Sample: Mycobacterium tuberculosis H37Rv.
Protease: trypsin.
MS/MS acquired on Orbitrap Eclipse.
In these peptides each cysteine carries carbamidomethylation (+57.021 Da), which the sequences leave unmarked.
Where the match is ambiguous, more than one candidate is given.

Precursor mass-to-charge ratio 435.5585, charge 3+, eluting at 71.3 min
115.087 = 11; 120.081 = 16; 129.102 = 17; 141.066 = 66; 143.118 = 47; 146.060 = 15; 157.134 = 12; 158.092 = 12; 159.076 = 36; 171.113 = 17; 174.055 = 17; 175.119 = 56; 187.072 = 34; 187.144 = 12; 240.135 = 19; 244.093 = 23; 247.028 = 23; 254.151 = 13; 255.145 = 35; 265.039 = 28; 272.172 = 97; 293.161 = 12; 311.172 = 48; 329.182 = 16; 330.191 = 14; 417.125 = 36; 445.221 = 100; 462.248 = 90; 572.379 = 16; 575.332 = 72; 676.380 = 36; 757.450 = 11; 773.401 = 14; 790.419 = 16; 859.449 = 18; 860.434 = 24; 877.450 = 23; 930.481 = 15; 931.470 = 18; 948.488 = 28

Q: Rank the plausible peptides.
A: ADGIASNTLW[+3.9949]PR 0.90

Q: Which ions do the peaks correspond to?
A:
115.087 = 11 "none"; 120.081 = 16 "none"; 129.102 = 17 "none"; 141.066 = 66 "none"; 143.118 = 47 "internal-GI-CO"; 146.060 = 15 "none"; 157.134 = 12 "none"; 158.092 = 12 "y1-NH3"; 159.076 = 36 "a2"; 171.113 = 17 "internal-GI"; 174.055 = 17 "none"; 175.119 = 56 "y1"; 187.072 = 34 "b2"; 187.144 = 12 "none"; 240.135 = 19 "none"; 244.093 = 23 "b3"; 247.028 = 23 "none"; 254.151 = 13 "none"; 255.145 = 35 "y2-NH3"; 265.039 = 28 "none"; 272.172 = 97 "y2"; 293.161 = 12 "none"; 311.172 = 48 "internal-NTL-H2O"; 329.182 = 16 "internal-NTL"; 330.191 = 14 "none"; 417.125 = 36 "none"; 445.221 = 100 "y3-NH3"; 462.248 = 90 "y3"; 572.379 = 16 "none"; 575.332 = 72 "y4"; 676.380 = 36 "y5"; 757.450 = 11 "none"; 773.401 = 14 "y6-NH3"; 790.419 = 16 "y6"; 859.449 = 18 "y7-H2O"; 860.434 = 24 "y7-NH3"; 877.450 = 23 "y7"; 930.481 = 15 "y8-H2O"; 931.470 = 18 "y8-NH3"; 948.488 = 28 "y8"

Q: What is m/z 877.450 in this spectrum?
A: The peak at m/z 877.450 is assigned to y7, which represents the last 7 residues (SNTLWPR), charge 1+.

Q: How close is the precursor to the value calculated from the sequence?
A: Theory gives m/z 435.5580; the error is then +1.2 ppm.

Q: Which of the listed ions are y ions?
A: y1, y2, y3, y4, y5, y6, y7 and y8.

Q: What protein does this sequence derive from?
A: Possible iron-regulated short-chain dehydrogenase/reductase (Rv3224, O05842), residues 182 to 193.